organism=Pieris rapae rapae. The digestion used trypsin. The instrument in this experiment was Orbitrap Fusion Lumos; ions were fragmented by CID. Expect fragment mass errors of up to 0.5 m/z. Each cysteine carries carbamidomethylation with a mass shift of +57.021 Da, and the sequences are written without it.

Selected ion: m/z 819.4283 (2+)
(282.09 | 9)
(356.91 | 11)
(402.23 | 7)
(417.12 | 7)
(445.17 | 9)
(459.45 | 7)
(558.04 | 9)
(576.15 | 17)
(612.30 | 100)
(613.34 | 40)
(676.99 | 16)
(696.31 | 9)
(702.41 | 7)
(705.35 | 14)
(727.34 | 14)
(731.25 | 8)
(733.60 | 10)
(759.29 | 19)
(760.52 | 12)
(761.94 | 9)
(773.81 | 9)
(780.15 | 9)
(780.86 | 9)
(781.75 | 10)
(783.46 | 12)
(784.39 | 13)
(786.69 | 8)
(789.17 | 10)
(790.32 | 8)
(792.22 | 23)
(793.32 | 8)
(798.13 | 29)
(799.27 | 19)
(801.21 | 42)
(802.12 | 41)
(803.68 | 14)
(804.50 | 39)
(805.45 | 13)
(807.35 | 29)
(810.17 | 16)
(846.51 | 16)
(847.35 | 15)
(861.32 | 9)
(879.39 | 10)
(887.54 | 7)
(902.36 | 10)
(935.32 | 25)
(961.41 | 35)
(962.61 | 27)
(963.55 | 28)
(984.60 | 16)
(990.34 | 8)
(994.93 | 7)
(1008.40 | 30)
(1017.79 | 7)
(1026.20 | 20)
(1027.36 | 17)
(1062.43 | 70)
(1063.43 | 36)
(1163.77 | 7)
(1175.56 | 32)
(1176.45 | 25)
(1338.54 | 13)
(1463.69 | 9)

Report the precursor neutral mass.
Taking the proton mass 1.00728 off the m/z and then multiplying by 2 gives 1636.842 Da.

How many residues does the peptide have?
The peptide is 14 residues long.

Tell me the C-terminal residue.
It is arginine (R).

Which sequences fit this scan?
EVAYLTDSFPNLIR
P(correct): 99%
Close rivals: n/a

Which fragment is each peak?
282.09: b3-18
445.17: b4-18
576.15: b5
612.30: y5
613.34: y5 13C
705.35: y12(2+)
759.29: y6
792.22: b7
793.32: b7 13C
810.17: precursor-18(2+)
846.51: y7
861.32: b8-18
879.39: b8
961.41: y8
1008.40: b9-18
1062.43: y9
1063.43: y9 13C
1175.56: y10
1176.45: y10 13C
1338.54: y11
1463.69: b13

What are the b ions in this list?
b5, b7, b8 and b13.

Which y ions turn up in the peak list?
y5, y6, y7, y8, y9, y10, y11 and y12.

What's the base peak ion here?
m/z 612.30 is due to y5, that is, the last 5 residues (PNLIR), charge 1+.